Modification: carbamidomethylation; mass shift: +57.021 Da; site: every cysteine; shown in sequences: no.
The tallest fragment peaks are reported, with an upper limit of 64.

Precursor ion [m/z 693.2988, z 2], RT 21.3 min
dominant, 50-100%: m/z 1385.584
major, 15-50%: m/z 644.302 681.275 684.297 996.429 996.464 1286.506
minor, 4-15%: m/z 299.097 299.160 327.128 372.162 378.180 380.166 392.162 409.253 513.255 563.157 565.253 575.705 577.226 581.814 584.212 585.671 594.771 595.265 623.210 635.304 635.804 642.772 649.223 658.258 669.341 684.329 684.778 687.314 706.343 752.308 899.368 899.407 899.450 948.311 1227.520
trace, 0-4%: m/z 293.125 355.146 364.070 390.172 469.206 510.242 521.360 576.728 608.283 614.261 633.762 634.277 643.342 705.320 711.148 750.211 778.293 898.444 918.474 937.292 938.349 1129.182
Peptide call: TGSGSPFAGNS[Phospho]PAR
How sure: 0.90
Alternatives: nothing close
Chemical formula: C54H85N18O23P
Matched intensity: 51%
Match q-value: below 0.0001
Neutral mass: 1384.583 Da
Order not fixed by the main ion series: S3-S5, G9-R14
Fragment assignments: 1385.584 = prec; 996.429 = y9; 644.302 = prec-H3PO4(2+); 681.275 = y6; 684.297 = prec-H2O(2+); 752.308 = y7; 684.778 = prec-NH3(2+); 1227.520 = y12; 899.368 = y8; 687.314 = b8-H2O; 642.772 = y13(2+); 705.320 = b8; 614.261 = y12(2+); 469.206 = b6-H2O; 633.762 = y13-H2O(2+); 634.277 = b7

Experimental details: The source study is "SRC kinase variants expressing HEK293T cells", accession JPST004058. Species sampled: Homo sapiens. Sample conditions: strain: HEK293T; material: cell lysate; extract: TiO2 phosphopeptide enrichment. The proteins had been digested by trypsin.